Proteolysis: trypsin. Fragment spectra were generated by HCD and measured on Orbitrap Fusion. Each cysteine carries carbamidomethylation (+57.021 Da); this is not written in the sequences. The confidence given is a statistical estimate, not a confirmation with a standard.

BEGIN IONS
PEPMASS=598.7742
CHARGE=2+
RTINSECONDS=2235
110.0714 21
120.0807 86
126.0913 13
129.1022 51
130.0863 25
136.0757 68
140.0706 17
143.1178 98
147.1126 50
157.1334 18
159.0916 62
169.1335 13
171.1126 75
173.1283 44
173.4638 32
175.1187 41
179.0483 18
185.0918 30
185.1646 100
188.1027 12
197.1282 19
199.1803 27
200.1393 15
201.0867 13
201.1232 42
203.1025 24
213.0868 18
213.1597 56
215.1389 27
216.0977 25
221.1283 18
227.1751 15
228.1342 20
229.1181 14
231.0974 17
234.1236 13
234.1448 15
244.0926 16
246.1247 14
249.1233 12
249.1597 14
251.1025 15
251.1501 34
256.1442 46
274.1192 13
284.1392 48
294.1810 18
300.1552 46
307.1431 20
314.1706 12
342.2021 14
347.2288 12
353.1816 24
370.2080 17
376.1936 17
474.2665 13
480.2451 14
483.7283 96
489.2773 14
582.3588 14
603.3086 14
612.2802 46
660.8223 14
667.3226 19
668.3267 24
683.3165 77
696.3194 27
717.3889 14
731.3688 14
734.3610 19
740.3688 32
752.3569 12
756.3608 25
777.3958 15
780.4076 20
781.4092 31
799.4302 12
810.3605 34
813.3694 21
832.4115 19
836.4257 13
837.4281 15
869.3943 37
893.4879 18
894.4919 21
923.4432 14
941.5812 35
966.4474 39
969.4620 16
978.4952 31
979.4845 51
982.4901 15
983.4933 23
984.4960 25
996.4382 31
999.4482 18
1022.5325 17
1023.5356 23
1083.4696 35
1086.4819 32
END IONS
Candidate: ETPWAGTFCK (0.99)
Mods: only the fixed ones
Theoretical neutral mass: 1195.5332 Da
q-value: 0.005
Observed mass: 1195.534 Da
Order not shown by the fragments: E1-T2, G6-F8
Peak labels:
mz,ion
483.7283,y8^2
120.0807,Imm-F
683.3165,y6
159.0916,Imm-W
129.1022,y1-18
147.1126,y1
300.1552,a3
612.2802,y5
966.4474,y8
869.3943,y7
130.0863,y1-17
203.1025,a2
307.1431,y2
213.0868,b2-18
231.0974,b2